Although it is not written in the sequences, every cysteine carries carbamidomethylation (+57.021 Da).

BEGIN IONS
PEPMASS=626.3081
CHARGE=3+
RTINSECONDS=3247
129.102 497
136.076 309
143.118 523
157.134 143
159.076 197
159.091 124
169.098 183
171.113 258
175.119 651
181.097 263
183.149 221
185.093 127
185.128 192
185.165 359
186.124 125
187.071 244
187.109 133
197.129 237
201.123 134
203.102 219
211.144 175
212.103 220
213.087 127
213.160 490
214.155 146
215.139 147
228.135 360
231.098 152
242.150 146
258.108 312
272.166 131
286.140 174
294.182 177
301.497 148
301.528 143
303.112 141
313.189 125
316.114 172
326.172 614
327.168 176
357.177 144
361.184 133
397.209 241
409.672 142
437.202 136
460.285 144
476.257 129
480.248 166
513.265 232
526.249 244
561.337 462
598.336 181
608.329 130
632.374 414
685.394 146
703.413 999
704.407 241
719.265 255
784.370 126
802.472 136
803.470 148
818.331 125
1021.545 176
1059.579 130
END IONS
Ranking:
#1 TEADCAAVADAVAATATLR: confident
Chemical formula: C76H129N23O30S; Calculated monoisotopic mass: 1875.8996 Da; Mass error: +1.5 ppm; Share of listed intensity explained: 37%; Backbone bonds with an ion: 9 of 18; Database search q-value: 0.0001; Residues the ladder does not order: T1-E2, A3-A7, A9-A11, A16-L18
What each peak is:
y7	703.413
y1	175.119
y5	561.337
y6	632.374
ADA internal	258.108
b7	719.265
a2	203.102
VAD internal	286.140
EAD internal	316.114
b2	231.098
y7-H2O	685.394
AAV internal	242.150
AVAD internal	357.177
y4	460.285
CAA internal	303.112
y8	802.472
y5-H2O++	272.166
y11	1059.579
b2-H2O	213.087
y3-H2O++	186.124
b8	818.331
AAVA internal	313.189

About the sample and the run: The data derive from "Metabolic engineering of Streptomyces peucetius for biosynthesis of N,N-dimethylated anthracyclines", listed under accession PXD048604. The sample was prepared from Streptomyces peucetius subsp. caesius. The digesting enzyme was trypsin. Fragmentation was carried out by HCD, with Q Exactive HF as the instrument.